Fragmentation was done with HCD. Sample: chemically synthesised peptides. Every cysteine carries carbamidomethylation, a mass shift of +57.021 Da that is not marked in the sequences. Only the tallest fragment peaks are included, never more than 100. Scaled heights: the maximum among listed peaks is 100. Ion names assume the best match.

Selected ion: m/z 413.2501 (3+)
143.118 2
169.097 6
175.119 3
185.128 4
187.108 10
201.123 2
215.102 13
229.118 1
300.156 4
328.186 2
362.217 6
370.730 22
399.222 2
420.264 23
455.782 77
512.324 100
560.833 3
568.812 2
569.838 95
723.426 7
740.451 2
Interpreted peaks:
| m/z | ion |
|---|---|
| 175.119 | y1 |
| 740.451 | y7 |
| 370.730 | y7(2+) |
| 420.264 | y8(2+) |
| 455.782 | y9(2+) |
| 512.324 | y10(2+) |
| 569.838 | y11(2+) |
| 215.102 | b2 |
| 328.186 | b3 |
| 399.222 | b4 |
| 723.426 | y7-NH3 |
| 362.217 | y7-NH3(2+) |
| 560.833 | y11-H2O(2+) |
| 187.108 | a2 |
| 185.128 | int IA |
| 201.123 | int DI-CO |
| 229.118 | int DI |
| 300.156 | int DIA |
Interpretation: VDIAVPLRAGAR
Match probability: 99%
Chemical formula: C54H96N18O15
Error: -1.4 ppm
Matched intensity: 97%
Cleavages seen: 6 of 11
Stretches of unproven order: P6-A11